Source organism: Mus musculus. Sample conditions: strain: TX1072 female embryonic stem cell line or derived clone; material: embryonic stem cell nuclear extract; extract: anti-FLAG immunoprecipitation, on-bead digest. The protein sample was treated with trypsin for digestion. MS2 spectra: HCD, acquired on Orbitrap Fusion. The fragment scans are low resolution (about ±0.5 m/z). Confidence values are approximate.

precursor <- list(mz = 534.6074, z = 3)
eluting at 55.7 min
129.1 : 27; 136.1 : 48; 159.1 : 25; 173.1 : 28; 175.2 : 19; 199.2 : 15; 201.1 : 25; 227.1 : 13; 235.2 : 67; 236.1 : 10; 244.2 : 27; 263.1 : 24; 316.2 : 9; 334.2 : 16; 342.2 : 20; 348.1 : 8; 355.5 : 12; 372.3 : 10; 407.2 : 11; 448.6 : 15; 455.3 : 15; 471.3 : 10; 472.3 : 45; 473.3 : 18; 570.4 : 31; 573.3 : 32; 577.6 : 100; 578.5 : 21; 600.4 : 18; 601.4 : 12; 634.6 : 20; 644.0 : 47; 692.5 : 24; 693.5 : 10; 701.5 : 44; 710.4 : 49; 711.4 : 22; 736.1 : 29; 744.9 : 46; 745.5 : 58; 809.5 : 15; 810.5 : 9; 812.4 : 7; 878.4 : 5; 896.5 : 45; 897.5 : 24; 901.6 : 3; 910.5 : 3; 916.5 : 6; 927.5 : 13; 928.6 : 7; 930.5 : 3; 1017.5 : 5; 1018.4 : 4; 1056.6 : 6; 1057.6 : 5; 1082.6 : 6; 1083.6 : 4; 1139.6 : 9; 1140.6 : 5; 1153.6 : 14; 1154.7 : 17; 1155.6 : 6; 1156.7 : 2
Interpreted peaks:
- 710.4: y6
- 644.0: y11 2+
- 744.9: y13 2+
- 472.3: y4
- 896.5: y8
- 701.5: y12 2+
- 573.3: y5
- 570.4: y10 2+
- 736.1: y13-H2O 2+
- 173.1: a2
- 159.1: imm W
- 201.1: b2
- 897.5: y8 M+1
- 692.5: y12-H2O 2+ or y6-H2O
- 711.4: y6 M+1
- 175.2: y1
- 473.3: y4 M+1
- 455.3: y4-NH3
- 448.6: y8 2+
- 809.5: y7
- 316.2: b3
- 810.5: y7 M+1
- 1139.6: y10
- 1082.6: y9
- 878.4: y8-H2O
- 1140.6: y10 M+1
- 1083.6: y9 M+1
Top candidate: ISDFGWSVHTPSLR (99%)
Mods: none | Intensity explained: 49% | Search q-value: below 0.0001 | Source protein: Aurora kinase C (Aurkc, O88445) | Location: 155-168 | Taxon: Mus musculus | Residues whose order the peaks leave open: P11-L13